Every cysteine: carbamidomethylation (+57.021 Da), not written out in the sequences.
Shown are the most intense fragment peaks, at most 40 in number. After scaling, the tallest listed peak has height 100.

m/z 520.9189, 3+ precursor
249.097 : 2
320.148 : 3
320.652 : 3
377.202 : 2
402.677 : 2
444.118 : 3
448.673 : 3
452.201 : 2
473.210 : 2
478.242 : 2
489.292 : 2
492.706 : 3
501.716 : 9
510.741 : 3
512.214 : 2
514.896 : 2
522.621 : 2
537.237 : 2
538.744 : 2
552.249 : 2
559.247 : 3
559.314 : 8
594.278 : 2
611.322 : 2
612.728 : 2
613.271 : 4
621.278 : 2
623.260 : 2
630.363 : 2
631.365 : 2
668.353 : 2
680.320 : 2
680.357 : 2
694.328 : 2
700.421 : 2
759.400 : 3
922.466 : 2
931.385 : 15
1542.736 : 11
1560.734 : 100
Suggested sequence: EREHSYEAALAER
Estimated confidence: confident
Modified residues: none
Calculated mass: 1559.7328 Da
Matched intensity: 68%
Cleavages seen: 6 of 12
Observed mass: 1559.735 Da
Residues whose order the peaks leave open: E1-H4, L10-R13
Peak labels:
249.097 : 2 <n/a>
320.148 : 3 <b5++>
320.652 : 3 <n/a>
377.202 : 2 <n/a>
402.677 : 2 <n/a>
444.118 : 3 <n/a>
448.673 : 3 <n/a>
452.201 : 2 <n/a>
473.210 : 2 <n/a>
478.242 : 2 <n/a>
489.292 : 2 <n/a>
492.706 : 3 <b8-H2O++>
501.716 : 9 <b8++>
510.741 : 3 <n/a>
512.214 : 2 <n/a>
514.896 : 2 <n/a>
522.621 : 2 <n/a>
537.237 : 2 <b9++>
538.744 : 2 <n/a>
552.249 : 2 <b4>
559.247 : 3 <n/a>
559.314 : 8 <y5>
594.278 : 2 <n/a>
611.322 : 2 <n/a>
612.728 : 2 <n/a>
613.271 : 4 <n/a>
621.278 : 2 <b5-H2O>
623.260 : 2 <n/a>
630.363 : 2 <y6>
631.365 : 2 <n/a>
668.353 : 2 <n/a>
680.320 : 2 <n/a>
680.357 : 2 <n/a>
694.328 : 2 <n/a>
700.421 : 2 <n/a>
759.400 : 3 <y7>
922.466 : 2 <y8>
931.385 : 15 <b7>
1542.736 : 11 <n/a>
1560.734 : 100 <parent>

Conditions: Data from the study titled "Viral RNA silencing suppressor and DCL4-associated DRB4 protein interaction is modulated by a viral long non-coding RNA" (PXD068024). Sample source (organism): Nicotiana benthamiana. Conditions of this sample: material: leaf; treatment: TurboID-EYFP-p14 (bait); extract: streptavidin enrichment of biotinylated proteins; dose: 200 µM biotin; time: 40 h post-infiltration plus 6 h biotin; method: timsTOF Pro 2, DDA. Cleaved with trypsin.